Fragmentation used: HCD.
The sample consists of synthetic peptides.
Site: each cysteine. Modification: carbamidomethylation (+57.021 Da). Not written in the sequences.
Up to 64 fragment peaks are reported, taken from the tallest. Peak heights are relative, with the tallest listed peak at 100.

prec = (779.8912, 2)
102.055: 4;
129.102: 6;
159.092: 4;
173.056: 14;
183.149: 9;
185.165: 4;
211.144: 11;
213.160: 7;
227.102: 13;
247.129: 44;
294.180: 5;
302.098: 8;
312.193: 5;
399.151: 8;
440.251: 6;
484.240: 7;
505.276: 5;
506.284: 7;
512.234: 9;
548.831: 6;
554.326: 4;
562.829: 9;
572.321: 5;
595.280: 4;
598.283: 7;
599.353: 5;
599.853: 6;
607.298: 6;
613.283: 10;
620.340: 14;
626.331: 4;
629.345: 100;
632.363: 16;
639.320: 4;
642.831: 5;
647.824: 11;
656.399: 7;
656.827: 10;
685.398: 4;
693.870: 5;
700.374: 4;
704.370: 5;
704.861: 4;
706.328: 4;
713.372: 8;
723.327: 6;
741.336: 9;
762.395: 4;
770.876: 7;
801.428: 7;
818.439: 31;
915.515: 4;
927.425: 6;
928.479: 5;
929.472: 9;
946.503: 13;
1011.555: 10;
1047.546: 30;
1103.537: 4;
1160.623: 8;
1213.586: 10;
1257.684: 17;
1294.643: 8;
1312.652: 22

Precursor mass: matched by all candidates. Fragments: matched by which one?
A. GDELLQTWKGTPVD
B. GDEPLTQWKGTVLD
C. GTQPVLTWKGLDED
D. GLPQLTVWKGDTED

Select B (GDEPLTQWKGTVLD).

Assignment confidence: 99%
Peak assignments:
- immonium E, 102.055
- immonium W, 159.092
- b2, 173.056
- int. PL-28, 183.149
- int. VL-28, 185.165
- int. PL, 211.144
- int. VL, 213.160
- int. EP, 227.102
- y2, 247.129
- int. PLT-18, 294.180
- b3, 302.098
- int. PLT, 312.193
- b4, 399.151
- int. PLTQ, 440.251
- a5, 484.240
- b5, 512.234
- b11(2+), 607.298
- b6, 613.283
- y11-18(2+), 620.340
- int. PLTQW, 626.331
- y11(2+), 629.345
- y6, 632.363
- b12-18(2+), 647.824
- b12(2+), 656.827
- y12(2+), 693.870
- b13-18(2+), 704.370
- b13-17(2+), 704.861
- b13(2+), 713.372
- b7-18, 723.327
- b7, 741.336
- y7, 818.439
- b8, 927.425
- y8-18, 928.479
- y8-17, 929.472
- y8, 946.503
- y9, 1047.546
- y10, 1160.623
- b11, 1213.586
- y11, 1257.684
- b12-18, 1294.643
- b12, 1312.652